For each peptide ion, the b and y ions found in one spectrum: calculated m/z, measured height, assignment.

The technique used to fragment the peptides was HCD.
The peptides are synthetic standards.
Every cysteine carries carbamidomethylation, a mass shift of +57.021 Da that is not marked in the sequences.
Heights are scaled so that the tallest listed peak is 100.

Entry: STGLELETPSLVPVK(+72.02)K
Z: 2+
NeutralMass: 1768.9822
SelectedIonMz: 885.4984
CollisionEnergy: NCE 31
peaks:
  - mz: 147.113
    intensity: 20
    ann: "y1"
  - mz: 189.087
    intensity: 8
    ann: "b2"
  - mz: 246.108
    intensity: 22
    ann: "b3"
  - mz: 347.229
    intensity: 21
    ann: "y2"
  - mz: 359.193
    intensity: 16
    ann: "b4"
  - mz: 470.297
    intensity: 1
    ann: "y8^2+"
  - mz: 488.235
    intensity: 13
    ann: "b5"
  - mz: 543.350
    intensity: 100
    ann: "y4"
  - mz: 601.319
    intensity: 7
    ann: "b6"
  - mz: 642.419
    intensity: 12
    ann: "y5"
  - mz: 730.362
    intensity: 7
    ann: "b7"
  - mz: 755.503
    intensity: 3
    ann: "y6"
  - mz: 791.459
    intensity: 2
    ann: "y14^2+"
  - mz: 831.409
    intensity: 1
    ann: "b8"
  - mz: 842.535
    intensity: 4
    ann: "y7"
  - mz: 928.462
    intensity: 1
    ann: "b9"
  - mz: 939.587
    intensity: 41
    ann: "y8"
  - mz: 1040.635
    intensity: 28
    ann: "y9"
  - mz: 1169.678
    intensity: 10
    ann: "y10"
  - mz: 1227.647
    intensity: 2
    ann: "b12"
  - mz: 1282.762
    intensity: 18
    ann: "y11"
  - mz: 1411.804
    intensity: 9
    ann: "y12"

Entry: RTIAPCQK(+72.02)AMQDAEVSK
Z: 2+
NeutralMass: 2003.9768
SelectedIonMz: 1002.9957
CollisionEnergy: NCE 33
peaks:
  - mz: 147.113
    intensity: 35
    ann: "y1"
  - mz: 234.145
    intensity: 100
    ann: "y2"
  - mz: 333.213
    intensity: 37
    ann: "y3"
  - mz: 371.240
    intensity: 17
    ann: "b3"
  - mz: 442.277
    intensity: 84
    ann: "b4"
  - mz: 462.256
    intensity: 14
    ann: "y4"
  - mz: 533.293
    intensity: 27
    ann: "y5"
  - mz: 648.320
    intensity: 10
    ann: "y6"
  - mz: 978.456
    intensity: 9
    ann: "y9"

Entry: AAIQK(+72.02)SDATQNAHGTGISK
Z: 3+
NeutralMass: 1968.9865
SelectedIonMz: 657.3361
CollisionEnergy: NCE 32
peaks:
  - mz: 143.081
    intensity: 39
    ann: "b2"
  - mz: 147.113
    intensity: 30
    ann: "y1"
  - mz: 234.145
    intensity: 53
    ann: "y2"
  - mz: 256.166
    intensity: 38
    ann: "b3"
  - mz: 347.229
    intensity: 7
    ann: "y3"
  - mz: 350.193
    intensity: 5
    ann: "y7^2+"
  - mz: 384.224
    intensity: 12
    ann: "b4"
  - mz: 385.711
    intensity: 2
    ann: "y8^2+"
  - mz: 404.250
    intensity: 15
    ann: "y4"
  - mz: 442.733
    intensity: 4
    ann: "y9^2+"
  - mz: 505.298
    intensity: 1
    ann: "y5"
  - mz: 506.762
    intensity: 5
    ann: "y10^2+"
  - mz: 557.286
    intensity: 24
    ann: "y11^2+"
  - mz: 562.320
    intensity: 47
    ann: "y6"
  - mz: 584.340
    intensity: 17
    ann: "b5"
  - mz: 592.805
    intensity: 27
    ann: "y12^2+"
  - mz: 650.318
    intensity: 29
    ann: "y13^2+"
  - mz: 693.834
    intensity: 100
    ann: "y14^2+"
  - mz: 699.378
    intensity: 25
    ann: "y7"
  - mz: 733.355
    intensity: 4
    ann: "b14^2+"
  - mz: 770.416
    intensity: 27
    ann: "y8"
  - mz: 786.399
    intensity: 3
    ann: "b7"
  - mz: 793.892
    intensity: 89
    ann: "y15^2+"
  - mz: 857.436
    intensity: 2
    ann: "b8"
  - mz: 857.921
    intensity: 31
    ann: "y16^2+"
  - mz: 884.458
    intensity: 26
    ann: "y9"
  - mz: 914.463
    intensity: 7
    ann: "y17^2+"
  - mz: 1012.517
    intensity: 17
    ann: "y10"
  - mz: 1086.543
    intensity: 1
    ann: "b10"
  - mz: 1113.565
    intensity: 13
    ann: "y11"
  - mz: 1184.602
    intensity: 8
    ann: "y12"
  - mz: 1299.629
    intensity: 11
    ann: "y13"
  - mz: 1386.661
    intensity: 27
    ann: "y14"
  - mz: 1465.703
    intensity: 2
    ann: "b14"

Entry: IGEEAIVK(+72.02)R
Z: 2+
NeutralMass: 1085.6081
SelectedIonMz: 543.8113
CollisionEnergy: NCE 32
peaks:
  - mz: 171.113
    intensity: 60
    ann: "b2"
  - mz: 175.119
    intensity: 51
    ann: "y1"
  - mz: 300.155
    intensity: 35
    ann: "b3"
  - mz: 375.235
    intensity: 32
    ann: "y2"
  - mz: 429.198
    intensity: 16
    ann: "b4"
  - mz: 474.303
    intensity: 78
    ann: "y3"
  - mz: 500.235
    intensity: 26
    ann: "b5"
  - mz: 587.388
    intensity: 67
    ann: "y4"
  - mz: 613.319
    intensity: 15
    ann: "b6"
  - mz: 658.425
    intensity: 90
    ann: "y5"
  - mz: 712.388
    intensity: 14
    ann: "b7"
  - mz: 787.467
    intensity: 74
    ann: "y6"
  - mz: 916.510
    intensity: 27
    ann: "y7"
  - mz: 973.531
    intensity: 100
    ann: "y8"